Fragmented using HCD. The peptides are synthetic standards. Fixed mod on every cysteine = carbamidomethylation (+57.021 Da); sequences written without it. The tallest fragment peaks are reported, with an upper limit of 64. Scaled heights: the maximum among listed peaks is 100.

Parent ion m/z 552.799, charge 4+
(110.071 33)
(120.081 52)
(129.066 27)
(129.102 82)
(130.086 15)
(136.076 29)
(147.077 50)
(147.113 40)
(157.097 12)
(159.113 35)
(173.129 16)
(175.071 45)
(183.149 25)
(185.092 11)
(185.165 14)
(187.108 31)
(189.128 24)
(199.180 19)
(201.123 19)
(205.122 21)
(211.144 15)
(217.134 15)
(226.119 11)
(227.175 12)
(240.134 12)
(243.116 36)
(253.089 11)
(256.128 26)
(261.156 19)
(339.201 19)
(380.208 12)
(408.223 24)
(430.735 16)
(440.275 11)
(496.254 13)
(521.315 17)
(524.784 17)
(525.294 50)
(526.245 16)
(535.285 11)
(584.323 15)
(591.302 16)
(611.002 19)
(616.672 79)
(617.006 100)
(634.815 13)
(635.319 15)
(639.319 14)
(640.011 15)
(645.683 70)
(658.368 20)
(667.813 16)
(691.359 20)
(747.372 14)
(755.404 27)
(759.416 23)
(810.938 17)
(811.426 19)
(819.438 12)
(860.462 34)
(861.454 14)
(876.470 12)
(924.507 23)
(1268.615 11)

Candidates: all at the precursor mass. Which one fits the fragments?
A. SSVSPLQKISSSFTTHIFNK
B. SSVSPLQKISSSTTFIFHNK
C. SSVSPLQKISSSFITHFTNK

A (SSVSPLQKISSSFTTHIFNK). Counting the matched b and y ions gives 19 for A, 14 for B and 16 for C.

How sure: 99%
Fragment assignments: 110.071 Imm-H, 120.081 Imm-F, 129.102 y1-H2O, 130.086 y1-NH3, 147.077 a2, 147.113 y1, 157.097 int(SP-CO), 159.113 int(SV-CO), 173.129 int(IS-CO), 175.071 b2, 183.149 int(PL-CO), 185.092 int(SP), 187.108 int(SV), 201.123 int(IS), 211.144 int(PL), 256.128 b3-H2O, 261.156 y2, 339.201 int(PLQ), 380.208 y6²⁺, 408.223 y3, 430.735 y7²⁺, 584.323 y15³⁺, 591.302 y10²⁺, 616.672 y16³⁺, 617.006 y16³⁺ M+1, 634.815 y11²⁺, 635.319 y11²⁺ M+1, 645.683 y17³⁺, 658.368 y5, 691.359 y12²⁺, 755.404 y13²⁺, 759.416 y6, 819.438 y14²⁺, 860.462 y7, 924.507 y16²⁺, 1268.615 y11